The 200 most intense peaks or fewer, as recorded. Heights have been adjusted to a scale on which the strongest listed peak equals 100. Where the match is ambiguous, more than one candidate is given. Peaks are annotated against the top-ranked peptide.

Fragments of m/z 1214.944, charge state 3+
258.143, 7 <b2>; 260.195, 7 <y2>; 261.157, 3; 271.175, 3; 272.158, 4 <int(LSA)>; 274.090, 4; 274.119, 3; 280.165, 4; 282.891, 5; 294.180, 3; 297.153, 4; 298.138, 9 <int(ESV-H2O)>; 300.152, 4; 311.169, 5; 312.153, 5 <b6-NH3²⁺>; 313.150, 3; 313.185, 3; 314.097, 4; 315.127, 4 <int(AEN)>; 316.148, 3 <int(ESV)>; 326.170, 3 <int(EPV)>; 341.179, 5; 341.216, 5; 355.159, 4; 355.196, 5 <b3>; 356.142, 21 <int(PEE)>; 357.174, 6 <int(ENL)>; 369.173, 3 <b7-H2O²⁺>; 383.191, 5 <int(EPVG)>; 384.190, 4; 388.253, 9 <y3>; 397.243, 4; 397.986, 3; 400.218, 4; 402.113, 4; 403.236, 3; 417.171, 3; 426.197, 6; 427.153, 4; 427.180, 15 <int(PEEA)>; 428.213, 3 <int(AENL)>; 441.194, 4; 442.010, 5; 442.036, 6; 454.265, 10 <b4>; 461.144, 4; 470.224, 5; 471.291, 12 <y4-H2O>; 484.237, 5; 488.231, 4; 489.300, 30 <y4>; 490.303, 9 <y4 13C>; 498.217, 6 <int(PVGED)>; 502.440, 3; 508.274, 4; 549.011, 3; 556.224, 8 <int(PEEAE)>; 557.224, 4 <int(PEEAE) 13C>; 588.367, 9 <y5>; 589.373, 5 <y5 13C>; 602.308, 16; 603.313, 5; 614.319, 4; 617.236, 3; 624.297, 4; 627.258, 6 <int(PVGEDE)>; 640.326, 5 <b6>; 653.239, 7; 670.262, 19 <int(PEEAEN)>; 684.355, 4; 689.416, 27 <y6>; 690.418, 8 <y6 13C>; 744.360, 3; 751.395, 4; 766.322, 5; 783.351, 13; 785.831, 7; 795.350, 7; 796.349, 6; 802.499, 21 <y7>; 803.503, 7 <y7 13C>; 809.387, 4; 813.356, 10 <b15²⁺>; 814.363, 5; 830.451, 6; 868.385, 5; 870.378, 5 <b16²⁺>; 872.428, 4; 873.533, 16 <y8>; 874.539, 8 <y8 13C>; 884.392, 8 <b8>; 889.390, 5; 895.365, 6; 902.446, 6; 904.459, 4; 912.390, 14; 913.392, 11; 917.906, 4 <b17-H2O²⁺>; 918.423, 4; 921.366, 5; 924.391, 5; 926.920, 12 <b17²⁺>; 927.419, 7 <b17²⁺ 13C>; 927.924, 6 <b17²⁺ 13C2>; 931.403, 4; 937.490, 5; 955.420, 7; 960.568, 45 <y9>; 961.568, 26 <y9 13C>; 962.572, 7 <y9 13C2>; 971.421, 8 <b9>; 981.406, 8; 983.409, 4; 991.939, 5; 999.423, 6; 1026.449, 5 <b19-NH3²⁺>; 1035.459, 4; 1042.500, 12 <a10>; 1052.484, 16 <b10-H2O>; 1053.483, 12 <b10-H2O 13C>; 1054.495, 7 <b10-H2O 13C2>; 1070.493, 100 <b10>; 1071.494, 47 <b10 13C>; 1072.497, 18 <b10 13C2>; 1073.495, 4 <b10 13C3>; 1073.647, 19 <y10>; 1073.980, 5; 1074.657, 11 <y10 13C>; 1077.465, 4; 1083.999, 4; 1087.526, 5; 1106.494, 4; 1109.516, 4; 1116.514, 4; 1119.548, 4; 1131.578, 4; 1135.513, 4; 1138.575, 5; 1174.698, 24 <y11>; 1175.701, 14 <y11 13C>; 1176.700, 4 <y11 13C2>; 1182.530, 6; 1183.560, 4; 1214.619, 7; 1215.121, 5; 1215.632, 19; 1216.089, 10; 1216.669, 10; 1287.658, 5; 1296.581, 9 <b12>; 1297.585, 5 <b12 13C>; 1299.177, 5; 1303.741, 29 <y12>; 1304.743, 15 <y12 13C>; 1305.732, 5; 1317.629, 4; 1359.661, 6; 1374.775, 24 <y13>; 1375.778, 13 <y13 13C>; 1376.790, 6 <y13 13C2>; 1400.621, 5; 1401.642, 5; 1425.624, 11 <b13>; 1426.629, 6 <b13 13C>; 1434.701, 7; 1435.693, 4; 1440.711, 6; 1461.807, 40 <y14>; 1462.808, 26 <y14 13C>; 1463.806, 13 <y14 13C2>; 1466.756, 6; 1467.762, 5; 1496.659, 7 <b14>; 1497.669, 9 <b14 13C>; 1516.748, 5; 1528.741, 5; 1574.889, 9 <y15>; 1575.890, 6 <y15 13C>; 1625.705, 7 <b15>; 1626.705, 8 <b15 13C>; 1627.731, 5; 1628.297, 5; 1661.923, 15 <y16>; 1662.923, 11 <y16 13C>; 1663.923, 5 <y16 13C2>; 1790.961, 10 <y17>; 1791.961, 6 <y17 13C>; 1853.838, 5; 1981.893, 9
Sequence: KEPVGEDESVPEEAENLESLSAETLSALTVTQIK, secure
Theoretical neutral mass: 3641.8047 Da; Share of listed intensity explained: 65%; Bonds covered: 28 of 33; Protein match: Serine--tRNA ligase, cytoplasmic (SARS1, A0A671UBC4); Residues: 113-146; Species: Sparus aurata; Precursor neutral mass: 3641.810 Da; Residues whose order the peaks leave open: K1-E2, G5-E6, D7-E8, P11-E12, I33-K34

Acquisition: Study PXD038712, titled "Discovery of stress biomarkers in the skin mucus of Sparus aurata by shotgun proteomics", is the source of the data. Sample: Sparus aurata. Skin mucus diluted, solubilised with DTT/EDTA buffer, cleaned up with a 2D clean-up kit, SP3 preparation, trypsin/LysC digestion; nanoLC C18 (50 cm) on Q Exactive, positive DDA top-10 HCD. Enzyme: trypsin. For these measurements the instrument was Q Exactive.